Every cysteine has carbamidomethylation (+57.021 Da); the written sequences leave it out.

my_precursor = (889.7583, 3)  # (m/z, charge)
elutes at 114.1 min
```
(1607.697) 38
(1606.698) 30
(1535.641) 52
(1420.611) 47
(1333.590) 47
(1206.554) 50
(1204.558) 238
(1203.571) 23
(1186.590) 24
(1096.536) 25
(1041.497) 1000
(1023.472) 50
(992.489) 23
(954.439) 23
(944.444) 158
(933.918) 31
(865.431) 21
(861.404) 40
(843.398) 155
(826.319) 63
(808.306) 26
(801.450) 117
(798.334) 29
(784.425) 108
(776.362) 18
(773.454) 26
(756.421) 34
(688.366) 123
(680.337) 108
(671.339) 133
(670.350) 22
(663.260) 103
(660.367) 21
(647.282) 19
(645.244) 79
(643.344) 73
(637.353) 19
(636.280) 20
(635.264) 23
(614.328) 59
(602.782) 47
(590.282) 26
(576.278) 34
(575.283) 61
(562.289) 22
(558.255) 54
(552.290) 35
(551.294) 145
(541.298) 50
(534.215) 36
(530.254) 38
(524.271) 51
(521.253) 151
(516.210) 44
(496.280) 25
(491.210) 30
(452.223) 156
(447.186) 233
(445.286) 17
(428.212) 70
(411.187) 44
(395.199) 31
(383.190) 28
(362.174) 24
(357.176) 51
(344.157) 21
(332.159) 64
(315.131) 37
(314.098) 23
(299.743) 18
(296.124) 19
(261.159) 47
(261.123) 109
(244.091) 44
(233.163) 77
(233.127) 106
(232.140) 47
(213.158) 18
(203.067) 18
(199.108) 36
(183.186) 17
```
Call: FIANELIPYADSEYPTYEVGYGR
Probability correct: 99%
PTMs: none
Elemental formula: C124H175N27O39
Explained intensity: 77%
Source protein: YcjH (BATR1942_03600, A0ABM5LV24)
Neutral mass: 2666.253 Da
Fragment annotation: 199.108 = int. PT; 203.067 = int. DS; 232.140 = y2; 233.127 = int. PY-CO; 233.163 = a2; 244.091 = int. NE; 261.123 = int. PY; 261.159 = b2; 315.131 = int. ANE; 332.159 = y6-NH3++; 357.176 = int. NEL; 395.199 = y3; 428.212 = int. IANE; 447.186 = int. PYAD; 452.223 = y4; 491.210 = int. EYPT; 521.253 = y9++; 534.215 = int. PYADS; 551.294 = y5; 558.255 = b5-NH3; 575.283 = b5; 590.282 = int. PTYEV; 602.782 = y10++; 660.367 = a6; 663.260 = int. PYADSE; 670.350 = b6-H2O; 671.339 = b6-NH3; 680.337 = y6; 688.366 = b6; 773.454 = a7; 784.425 = b7-NH3; 801.450 = b7; 843.398 = y7; 933.918 = y16++; 944.444 = y8; 1023.472 = y9-H2O; 1041.497 = y9; 1204.558 = y10; 1333.590 = y11; 1535.641 = y13; 1606.698 = y14; 1607.697 = y14 iso1

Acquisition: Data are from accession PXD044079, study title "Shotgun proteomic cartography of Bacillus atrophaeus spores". The sample under study is from Bacillus atrophaeus ATCC 9372. Conditions of this sample: strain: ATCC 9372; material: spores; extract: SDS-PAGE single band, trypsin digest. Proteolysis: trypsin. The spectra were recorded on Q Exactive HF.